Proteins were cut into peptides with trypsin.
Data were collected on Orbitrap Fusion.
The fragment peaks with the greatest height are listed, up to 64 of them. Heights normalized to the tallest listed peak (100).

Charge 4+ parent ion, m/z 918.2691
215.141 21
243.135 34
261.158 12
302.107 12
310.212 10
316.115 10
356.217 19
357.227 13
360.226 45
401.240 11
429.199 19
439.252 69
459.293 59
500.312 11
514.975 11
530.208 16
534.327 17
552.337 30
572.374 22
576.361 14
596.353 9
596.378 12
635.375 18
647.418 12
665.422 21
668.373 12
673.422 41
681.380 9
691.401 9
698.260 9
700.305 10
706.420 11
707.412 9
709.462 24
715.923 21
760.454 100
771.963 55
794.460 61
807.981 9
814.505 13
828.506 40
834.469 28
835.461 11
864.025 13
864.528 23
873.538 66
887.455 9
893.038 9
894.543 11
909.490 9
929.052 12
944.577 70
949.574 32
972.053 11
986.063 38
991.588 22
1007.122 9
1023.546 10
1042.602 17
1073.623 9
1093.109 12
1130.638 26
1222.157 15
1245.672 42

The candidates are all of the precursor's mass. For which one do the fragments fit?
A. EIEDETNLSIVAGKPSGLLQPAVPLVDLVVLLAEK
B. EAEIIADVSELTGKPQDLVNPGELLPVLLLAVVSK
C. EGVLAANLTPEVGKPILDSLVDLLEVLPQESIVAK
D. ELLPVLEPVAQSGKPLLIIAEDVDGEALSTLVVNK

Option D, ELLPVLEPVAQSGKPLLIIAEDVDGEALSTLVVNK.

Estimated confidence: 99%
Fragment matches: 760.454 is y(7); 944.577 is y(9); 439.252 is int(PVLE); 873.538 is y(8); 794.460 is b(7); 459.293 is y(4); 360.226 is y(3); 1245.672 is y(12); 673.422 is y(6); 243.135 is b(2); 949.574 is b(18)^2; 552.337 is b(5); 1130.638 is y(11); 572.374 is y(5); 215.141 is a(2); 665.422 is b(6); 356.217 is b(3); 429.199 is int(IAED); 635.375 is int(PVLEPV); 534.327 is b(5)-H2O; 261.158 is y(2); 647.418 is b(6)-H2O; 401.240 is int(STLV); 310.212 is int(LPV); 316.115 is int(AED); 1073.623 is y(10); 893.038 is b(17)^2